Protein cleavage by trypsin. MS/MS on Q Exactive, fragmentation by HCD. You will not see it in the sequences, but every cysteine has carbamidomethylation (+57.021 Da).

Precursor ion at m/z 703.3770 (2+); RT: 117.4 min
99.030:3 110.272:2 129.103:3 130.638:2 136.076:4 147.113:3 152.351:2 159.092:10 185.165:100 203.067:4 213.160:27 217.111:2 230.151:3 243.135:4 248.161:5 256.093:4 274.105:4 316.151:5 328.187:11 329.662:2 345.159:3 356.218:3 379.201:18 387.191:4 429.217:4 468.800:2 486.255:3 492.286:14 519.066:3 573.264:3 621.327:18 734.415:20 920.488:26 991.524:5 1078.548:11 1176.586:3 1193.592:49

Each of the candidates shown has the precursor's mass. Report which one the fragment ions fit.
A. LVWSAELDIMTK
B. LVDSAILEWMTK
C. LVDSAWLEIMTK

Choose C, LVDSAWLEIMTK. Matched b and y fragment ions: 7 for A, 10 for B and 13 for C.

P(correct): 99%
Peaks accounted for: 147.11 is y1, 248.16 is y2, 379.20 is y3, 492.29 is y4, 621.33 is y5, 734.42 is y6, 920.49 is y7, 991.52 is y8, 1078.55 is y9, 1193.59 is y10, 213.16 is b2, 328.19 is b3, 486.26 is b5, 129.10 is y1-H2O, 230.15 is y2-H2O, 185.17 is a2, 203.07 is int. DS, 243.14 is int. LE, 256.09 is int. DSA-H2O, 274.11 is int. DSA, 356.22 is int. LEI, 159.09 is Imm-W